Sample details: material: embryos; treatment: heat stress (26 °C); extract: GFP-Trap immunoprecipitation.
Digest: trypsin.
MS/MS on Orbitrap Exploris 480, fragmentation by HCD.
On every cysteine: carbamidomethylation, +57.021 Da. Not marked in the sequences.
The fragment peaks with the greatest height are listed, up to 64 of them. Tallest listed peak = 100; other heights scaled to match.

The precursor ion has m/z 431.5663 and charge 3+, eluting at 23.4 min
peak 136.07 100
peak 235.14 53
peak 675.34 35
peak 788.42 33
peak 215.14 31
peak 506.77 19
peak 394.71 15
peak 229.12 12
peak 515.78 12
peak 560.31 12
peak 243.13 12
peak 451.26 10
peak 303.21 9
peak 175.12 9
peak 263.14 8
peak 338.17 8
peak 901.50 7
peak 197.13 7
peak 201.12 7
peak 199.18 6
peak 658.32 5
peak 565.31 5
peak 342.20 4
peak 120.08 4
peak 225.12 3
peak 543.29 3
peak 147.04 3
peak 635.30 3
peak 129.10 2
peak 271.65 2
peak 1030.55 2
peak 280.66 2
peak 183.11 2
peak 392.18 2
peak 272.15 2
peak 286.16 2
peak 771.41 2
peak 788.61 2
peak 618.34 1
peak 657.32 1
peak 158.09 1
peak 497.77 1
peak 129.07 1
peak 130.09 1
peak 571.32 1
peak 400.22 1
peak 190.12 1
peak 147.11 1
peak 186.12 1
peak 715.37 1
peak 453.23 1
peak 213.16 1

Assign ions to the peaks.
136.07 [imm. Y], 158.09 [y1-NH3], 175.12 [y1], 201.12 [int VE-CO], 215.14 [int EI-CO], 225.12 [int EI-H2O], 229.12 [int VE], 235.14 [a2], 243.13 [int EI], 263.14 [b2], 271.65 [y4-H2O++], 272.15 [y4-NH3++], 280.66 [y4++], 303.21 [y2], 338.17 [y5++], 342.20 [int VEI], 392.18 [b3], 394.71 [y6++], 451.26 [y7++], 506.77 [y8-H2O++], 515.78 [y8++], 543.29 [y4-NH3], 560.31 [y4], 565.31 [y9++], 618.34 [b5], 657.32 [y5-H2O], 658.32 [y5-NH3], 675.34 [y5], 715.37 [b6-H2O], 771.41 [y6-NH3], 788.42 [y6], 901.50 [y7], 1030.55 [y8]

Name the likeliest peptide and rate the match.
YVEIIDQEKR
Reliability: 99%

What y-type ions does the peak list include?
y1, y2, y4, y5, y6, y7, y8 and y9.